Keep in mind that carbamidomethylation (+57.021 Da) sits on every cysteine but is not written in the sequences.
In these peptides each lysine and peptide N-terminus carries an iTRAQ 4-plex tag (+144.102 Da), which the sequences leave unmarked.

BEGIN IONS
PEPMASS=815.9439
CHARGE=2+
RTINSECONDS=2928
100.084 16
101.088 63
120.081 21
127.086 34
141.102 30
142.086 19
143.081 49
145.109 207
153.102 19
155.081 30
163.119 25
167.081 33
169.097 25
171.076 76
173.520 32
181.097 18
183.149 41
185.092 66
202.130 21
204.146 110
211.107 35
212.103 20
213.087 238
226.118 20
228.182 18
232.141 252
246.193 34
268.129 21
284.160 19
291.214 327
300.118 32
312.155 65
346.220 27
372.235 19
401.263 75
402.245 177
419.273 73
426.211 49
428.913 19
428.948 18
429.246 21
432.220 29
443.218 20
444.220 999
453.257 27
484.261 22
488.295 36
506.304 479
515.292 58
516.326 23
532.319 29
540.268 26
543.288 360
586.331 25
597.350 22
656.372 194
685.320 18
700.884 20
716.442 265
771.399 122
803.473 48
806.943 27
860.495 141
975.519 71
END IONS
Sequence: SPDVIN[Deamidated]GSPISQK
How sure: confident
Modifications: deamidation on N6 | Calculated mass: 1629.8817 Da | Intensity explained: 78% | Cleavages seen: 10 of 12 | Protein match: Complement factor H (CFH, P08603) | Position in protein: 212-224 | Protein's organism: Homo sapiens | Observed mass: 1629.873 Da | Stretches of unproven order: P2-D3, P9-I10
Ion assignments: 291.214 y1 +K, 419.273 y2 +Q, 506.304 y3 +S, 716.442 y5 +PI, 803.473 y6 +S, 860.495 y7 +G, 975.519 y8 +N[Deamidated], 232.141 b1 +S, 444.220 b3 +PD, 543.288 b4 +V, 656.372 b5 +I, 771.399 b6 +N[Deamidated], 401.263 y2-H2O, 488.295 y3-H2O, 426.211 b3-H2O, 204.146 a1, 515.292 a4, 806.943 precursor-H2O 2+, 167.081 int. SP-H2O, 185.092 int. SP, 213.087 int. PD, 312.155 int. PDV, 540.268 int. PDVIN[Deamidated], 145.109 cleaved tag

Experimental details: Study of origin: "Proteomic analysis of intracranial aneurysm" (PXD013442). The biological source of the sample is Homo sapiens. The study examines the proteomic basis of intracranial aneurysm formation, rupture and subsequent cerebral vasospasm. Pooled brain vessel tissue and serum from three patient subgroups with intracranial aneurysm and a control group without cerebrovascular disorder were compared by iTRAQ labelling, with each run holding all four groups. Sample conditions: material: brain vessel tissue; groups in itraq mix: control and three intracranial aneurysm subgroups (pooled). Proteolysis was carried out with trypsin. Mass spectrometer: LTQ Orbitrap. Fragmentation method: HCD.